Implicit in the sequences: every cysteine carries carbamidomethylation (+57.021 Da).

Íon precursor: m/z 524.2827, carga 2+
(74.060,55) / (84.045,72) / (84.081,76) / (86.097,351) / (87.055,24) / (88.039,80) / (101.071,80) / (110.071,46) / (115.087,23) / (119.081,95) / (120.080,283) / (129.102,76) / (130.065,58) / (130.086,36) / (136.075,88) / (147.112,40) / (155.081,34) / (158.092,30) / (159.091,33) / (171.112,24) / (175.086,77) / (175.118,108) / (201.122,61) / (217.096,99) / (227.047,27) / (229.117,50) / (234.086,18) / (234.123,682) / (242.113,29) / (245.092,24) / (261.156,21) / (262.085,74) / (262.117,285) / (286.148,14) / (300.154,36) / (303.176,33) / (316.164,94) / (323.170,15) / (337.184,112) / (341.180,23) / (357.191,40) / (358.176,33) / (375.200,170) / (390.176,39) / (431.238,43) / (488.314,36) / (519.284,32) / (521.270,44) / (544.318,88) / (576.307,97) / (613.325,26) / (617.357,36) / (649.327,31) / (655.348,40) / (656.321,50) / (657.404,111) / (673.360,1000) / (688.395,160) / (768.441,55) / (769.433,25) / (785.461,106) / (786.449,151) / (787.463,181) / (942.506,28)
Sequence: NFIPGSVTGR (0.99)
Modifications: none
Error: -0.0 ppm
Explained intensity: 62%
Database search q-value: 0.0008
Taxon: Mytilus edulis
Measured neutral mass: 1046.551 Da
Residues whose order the peaks leave open: N1-F2, S6-G9
Fragment annotation: {"imm(T)": 74.06, "imm(L/I)": 86.10, "a1": 87.06, "imm(F)": 120.08, "PG internal": 155.08, "y1-NH3": 158.09, "y1": 175.12, "VT internal": 201.12, "a2": 234.12, "PGS internal": 242.11, "b2-NH3": 245.09, "FI internal": 261.16, "b2": 262.12, "y3-NH3": 316.16, "y7++": 337.18, "PGSV internal": 341.18, "b3-H2O": 357.19, "b3-NH3": 358.18, "b3": 375.20, "y5": 519.28, "y6": 576.31, "y7-H2O": 655.35, "y7": 673.36, "y8": 786.45}

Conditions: Organism of origin: Mytilus edulis. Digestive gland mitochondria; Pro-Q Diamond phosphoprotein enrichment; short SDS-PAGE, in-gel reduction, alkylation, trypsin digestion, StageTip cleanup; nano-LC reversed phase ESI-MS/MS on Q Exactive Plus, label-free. Sample conditions: material: digestive gland mitochondria; extract: phosphoprotein enrichment; treatment: normoxic control. Protease for the digest: trypsin.